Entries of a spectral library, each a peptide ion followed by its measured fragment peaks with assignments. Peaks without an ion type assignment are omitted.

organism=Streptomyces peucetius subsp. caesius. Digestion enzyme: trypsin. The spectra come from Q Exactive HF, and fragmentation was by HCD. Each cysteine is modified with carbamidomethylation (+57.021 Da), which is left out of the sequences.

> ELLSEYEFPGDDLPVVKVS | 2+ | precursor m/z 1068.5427
[
215.139 66 <a2>
225.124 18 <b2-H2O>
243.134 76 <b2>
296.195 32 <int. PVV>
333.215 51 <y3>
338.209 24 <b3-H2O>
356.217 20 <b3>
380.146 23 <int. SEY>
385.133 28 <int. PGDD>
424.294 44 <int. PVVK>
425.239 28 <b4-H2O>
432.283 18 <y4>
498.220 40 <int. PGDDL>
523.363 28 <int. PVVKV>
554.284 18 <b5-H2O>
741.484 22 <y7>
1125.617 100 <y11>
1272.684 35 <y12>
1401.719 18 <y13>
1564.792 25 <y14>
]
Match confidence: firm, 99%